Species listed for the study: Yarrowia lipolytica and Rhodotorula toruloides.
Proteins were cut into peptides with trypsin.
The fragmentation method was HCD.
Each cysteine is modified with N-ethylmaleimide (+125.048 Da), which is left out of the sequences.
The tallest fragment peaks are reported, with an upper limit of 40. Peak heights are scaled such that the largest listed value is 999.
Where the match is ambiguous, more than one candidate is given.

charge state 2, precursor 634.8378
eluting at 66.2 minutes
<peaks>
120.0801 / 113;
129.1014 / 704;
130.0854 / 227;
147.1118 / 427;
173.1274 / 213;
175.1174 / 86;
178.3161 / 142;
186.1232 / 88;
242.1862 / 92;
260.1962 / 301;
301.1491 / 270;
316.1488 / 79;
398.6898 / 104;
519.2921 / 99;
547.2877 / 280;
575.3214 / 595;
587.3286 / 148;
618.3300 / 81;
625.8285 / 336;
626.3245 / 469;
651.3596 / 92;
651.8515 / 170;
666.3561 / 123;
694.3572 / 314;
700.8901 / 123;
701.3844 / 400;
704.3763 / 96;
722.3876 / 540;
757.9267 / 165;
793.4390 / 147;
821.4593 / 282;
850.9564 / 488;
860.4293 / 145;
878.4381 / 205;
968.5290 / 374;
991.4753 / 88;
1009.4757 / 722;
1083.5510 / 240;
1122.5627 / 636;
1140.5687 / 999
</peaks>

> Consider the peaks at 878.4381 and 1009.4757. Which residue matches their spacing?
The two peaks differ by 131.0376; this matches methionine (M), residue mass 131.0405.

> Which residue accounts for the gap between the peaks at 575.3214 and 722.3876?
Measured gap 147.0662 versus residue mass 147.0684: a match to phenylalanine (F).

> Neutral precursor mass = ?
M = (m/z − 1.00728) × 2 = 1267.661 Da.

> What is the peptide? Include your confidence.
1) KGDFVFPSMLK (0.99)

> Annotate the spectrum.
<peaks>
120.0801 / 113 Imm-F;
129.1014 / 704 y1-H2O;
130.0854 / 227 y1-NH3;
147.1118 / 427 y1;
173.1274 / 213 ?;
175.1174 / 86 ?;
178.3161 / 142 ?;
186.1232 / 88 b2;
242.1862 / 92 y2-H2O;
260.1962 / 301 y2;
301.1491 / 270 b3;
316.1488 / 79 ?;
398.6898 / 104 ?;
519.2921 / 99 a5;
547.2877 / 280 b5;
575.3214 / 595 y5;
587.3286 / 148 ?;
618.3300 / 81 ?;
625.8285 / 336 precursor-H2O^2;
626.3245 / 469 precursor-NH3^2;
651.3596 / 92 ?;
651.8515 / 170 ?;
666.3561 / 123 a6;
694.3572 / 314 b6;
700.8901 / 123 ?;
701.3844 / 400 ?;
704.3763 / 96 y6-H2O;
722.3876 / 540 y6;
757.9267 / 165 ?;
793.4390 / 147 ?;
821.4593 / 282 y7;
850.9564 / 488 ?;
860.4293 / 145 b8-H2O;
878.4381 / 205 b8;
968.5290 / 374 y8;
991.4753 / 88 b9-H2O;
1009.4757 / 722 b9;
1083.5510 / 240 y9;
1122.5627 / 636 b10;
1140.5687 / 999 y10
</peaks>

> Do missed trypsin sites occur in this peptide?
1 left uncut: after K1.

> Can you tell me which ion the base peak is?
It is y10 at m/z 1140.5687: the last 10 residues (GDFVFPSMLK), charge 1+.

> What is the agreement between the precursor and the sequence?
Theoretical m/z 634.8390; mass error -1.9 ppm.

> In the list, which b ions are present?
b2, b3, b5, b6, b8, b9 and b10.